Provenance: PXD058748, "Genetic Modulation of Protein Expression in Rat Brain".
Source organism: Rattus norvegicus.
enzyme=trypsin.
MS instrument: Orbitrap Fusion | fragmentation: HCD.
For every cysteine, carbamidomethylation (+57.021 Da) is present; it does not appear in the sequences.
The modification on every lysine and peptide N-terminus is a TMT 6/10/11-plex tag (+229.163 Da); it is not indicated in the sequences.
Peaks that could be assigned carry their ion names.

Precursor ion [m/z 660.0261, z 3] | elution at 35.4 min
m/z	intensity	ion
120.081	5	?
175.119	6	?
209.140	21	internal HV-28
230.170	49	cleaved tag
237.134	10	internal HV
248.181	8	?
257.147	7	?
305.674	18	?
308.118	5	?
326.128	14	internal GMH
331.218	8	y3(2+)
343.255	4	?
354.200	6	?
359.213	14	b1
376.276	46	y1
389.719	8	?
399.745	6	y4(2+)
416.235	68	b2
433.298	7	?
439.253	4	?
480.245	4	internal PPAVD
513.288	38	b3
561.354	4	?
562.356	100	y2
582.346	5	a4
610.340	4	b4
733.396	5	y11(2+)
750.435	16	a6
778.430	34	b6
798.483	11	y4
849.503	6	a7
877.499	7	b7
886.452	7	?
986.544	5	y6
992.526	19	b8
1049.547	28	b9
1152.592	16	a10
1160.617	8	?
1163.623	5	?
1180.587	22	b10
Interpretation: EGPPPAVDGMHVWK
Chance of being right: 0.99
Mods: only the fixed ones | Calculated mass: 1977.0548 Da | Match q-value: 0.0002 | Observed mass: 1977.056 Da | Stretches of unproven order: P5-A6